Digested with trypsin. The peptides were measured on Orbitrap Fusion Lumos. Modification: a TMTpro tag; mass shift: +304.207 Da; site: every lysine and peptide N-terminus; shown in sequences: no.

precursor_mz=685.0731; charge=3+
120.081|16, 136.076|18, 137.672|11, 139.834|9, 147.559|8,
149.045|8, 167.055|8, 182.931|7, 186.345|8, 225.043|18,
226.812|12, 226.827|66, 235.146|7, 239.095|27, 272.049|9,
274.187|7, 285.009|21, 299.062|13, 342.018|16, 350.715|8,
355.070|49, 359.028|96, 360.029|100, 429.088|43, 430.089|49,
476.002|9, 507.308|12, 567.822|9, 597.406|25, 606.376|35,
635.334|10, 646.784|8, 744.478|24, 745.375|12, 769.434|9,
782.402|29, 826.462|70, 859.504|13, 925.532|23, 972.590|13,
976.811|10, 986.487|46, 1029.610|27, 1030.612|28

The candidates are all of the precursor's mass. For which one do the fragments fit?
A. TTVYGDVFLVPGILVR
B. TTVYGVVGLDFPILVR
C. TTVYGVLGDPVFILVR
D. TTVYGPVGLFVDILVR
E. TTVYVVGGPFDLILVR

Selected: B, TTVYGVVGLDFPILVR. Totals of matched b and y ions: 5 for A, 11 for B, 6 for C, 5 for D and 6 for E.

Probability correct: 0.99
Fragment assignments:
| m/z | ion |
|---|---|
| 826.462 | b5 |
| 606.376 | b3 |
| 1030.612 | y9 isotope |
| 1029.610 | y9 |
| 597.406 | y5 |
| 744.478 | y6 |
| 925.532 | b6 |
| 136.076 | Imm-Y |
| 120.081 | Imm-F |
| 859.504 | y7 |
| 972.590 | y8 |
| 507.308 | b2 |
| 769.434 | b4 |
| 274.187 | y2 |